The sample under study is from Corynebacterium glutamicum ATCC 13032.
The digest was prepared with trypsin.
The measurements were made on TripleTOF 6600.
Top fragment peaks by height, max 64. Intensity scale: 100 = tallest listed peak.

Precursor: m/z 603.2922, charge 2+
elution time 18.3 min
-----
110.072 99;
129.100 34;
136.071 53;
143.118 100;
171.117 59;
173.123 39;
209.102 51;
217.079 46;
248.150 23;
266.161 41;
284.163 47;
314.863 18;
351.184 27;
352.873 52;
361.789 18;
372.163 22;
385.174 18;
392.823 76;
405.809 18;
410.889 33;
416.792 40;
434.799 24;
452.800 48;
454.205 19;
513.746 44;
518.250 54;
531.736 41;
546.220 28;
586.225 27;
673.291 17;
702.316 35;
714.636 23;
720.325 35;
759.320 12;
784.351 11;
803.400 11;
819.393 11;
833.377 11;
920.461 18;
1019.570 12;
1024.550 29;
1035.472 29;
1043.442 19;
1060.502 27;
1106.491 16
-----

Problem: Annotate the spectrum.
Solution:
720.325,y6
819.393,y7
920.461,y8
1035.472,y9
518.250,y9 2+
1106.491,y10
129.100,y1-H2O
266.161,y2-H2O
702.316,y6-H2O
833.377,b8-H2O
143.118,a2
372.163,int YAH
110.072,Imm-H

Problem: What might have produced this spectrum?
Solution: {"VADTVSDYAHK": "high"}

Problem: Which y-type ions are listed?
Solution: y6, y7, y8, y9 and y10.

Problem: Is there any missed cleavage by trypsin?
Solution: Zero.

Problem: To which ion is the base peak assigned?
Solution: The identity of the m/z 143.118 peak is a2: the first 2 residues (VA), charge 1+, minus CO.

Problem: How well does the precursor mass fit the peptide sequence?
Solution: Calc. m/z 603.2935, error -2.1 ppm.